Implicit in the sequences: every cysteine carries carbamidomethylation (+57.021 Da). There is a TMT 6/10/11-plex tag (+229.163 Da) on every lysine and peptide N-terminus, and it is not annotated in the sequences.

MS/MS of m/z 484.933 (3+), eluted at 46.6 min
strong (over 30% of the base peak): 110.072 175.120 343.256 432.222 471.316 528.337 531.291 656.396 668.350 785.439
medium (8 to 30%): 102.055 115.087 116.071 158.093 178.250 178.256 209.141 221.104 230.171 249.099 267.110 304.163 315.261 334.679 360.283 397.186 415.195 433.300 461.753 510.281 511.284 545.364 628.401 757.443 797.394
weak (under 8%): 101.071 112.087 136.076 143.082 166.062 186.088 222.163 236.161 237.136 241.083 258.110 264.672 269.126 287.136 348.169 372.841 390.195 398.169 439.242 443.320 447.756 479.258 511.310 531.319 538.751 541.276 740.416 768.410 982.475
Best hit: LQGQEHVQER
How sure: 99%
Other contenders: none close
Monoisotopic mass: 1451.7684 Da | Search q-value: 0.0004 | Protein match: Cobalamin (Vitamin B12) biosynthesis CbiG protein (Dhaf_1299, B8G237) | Organism: Desulfitobacterium hafniense | Stretches of unproven order: none
Assignments: 101.071 imm(Q) | 102.055 imm(E) | 110.072 imm(H) | 112.087 imm(R-NH3) | 158.093 y1-NH3 | 175.120 y1 | 186.088 int QG | 209.141 int HV-CO | 230.171 whole tag | 237.136 int HV | 249.099 int EH-H2O | 258.110 int QE | 267.110 int EH | 287.136 y2-NH3 | 304.163 y2 | 315.261 a1 | 334.679 y5++ | 343.256 b1 | 390.195 y6-H2O++ | 415.195 y3-NH3 | 432.222 y3 | 443.320 a2 | 461.753 b6++ | 471.316 b2 | 479.258 parent-NH3+++ | 511.284 b7++ | 511.310 b3-NH3 | 528.337 b3 | 531.291 y4 | 628.401 a4 | 656.396 b4 | 668.350 y5 | 757.443 a5 | 768.410 b5-NH3 | 785.439 b5 | 797.394 y6 | 982.475 y8

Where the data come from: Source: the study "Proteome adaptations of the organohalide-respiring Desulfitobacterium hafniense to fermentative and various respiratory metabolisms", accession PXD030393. Source organism: Desulfitobacterium hafniense DCB-2. Experimental condition: strain: DCB-2; material: cells; extract: OFF-Gel peptide fraction; fraction: 04. Proteins were cut into peptides with trypsin. Data were collected with HCD fragmentation on Orbitrap Fusion Lumos.